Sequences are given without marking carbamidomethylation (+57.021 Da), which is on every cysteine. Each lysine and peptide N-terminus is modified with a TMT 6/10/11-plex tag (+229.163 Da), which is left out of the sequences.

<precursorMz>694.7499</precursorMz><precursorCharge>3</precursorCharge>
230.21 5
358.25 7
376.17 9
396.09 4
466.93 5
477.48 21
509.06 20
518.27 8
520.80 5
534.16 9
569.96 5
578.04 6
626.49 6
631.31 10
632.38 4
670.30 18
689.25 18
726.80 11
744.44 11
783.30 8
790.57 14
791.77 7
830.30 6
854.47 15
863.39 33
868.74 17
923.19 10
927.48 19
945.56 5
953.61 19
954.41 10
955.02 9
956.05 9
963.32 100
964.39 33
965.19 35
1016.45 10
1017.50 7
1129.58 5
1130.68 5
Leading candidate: QCLISNAIYGKK
Assignment confidence: high, 99%
Calculated monoisotopic mass: 2081.2276 Da; Neutral mass: 2081.228 Da
Fragment assignments: 376.17: y1, 477.48: y4(2+), 509.06: b7(2+), 518.27: b2, 534.16: y5(2+), 626.49: y7(2+), 631.31: b3, 632.38: b3 13C, 670.30: y8(2+), 726.80: y9(2+), 744.44: b4, 783.30: y10(2+), 790.57: y3, 863.39: y11(2+), 927.48: b6-H2O, 945.56: b6, 953.61: y4, 954.41: y4 13C, 1016.45: b7, 1017.50: b7 13C, 1129.58: b8

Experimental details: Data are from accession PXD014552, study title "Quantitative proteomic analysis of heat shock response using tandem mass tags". Sample: Saccharomyces cerevisiae. Sample details: run type: fraction series; method: TMT 2-plex, multinotch SPS-MS3, Orbitrap Fusion; fraction: super-fraction 8. Fragment masses are of low resolution, good to about 0.5 m/z.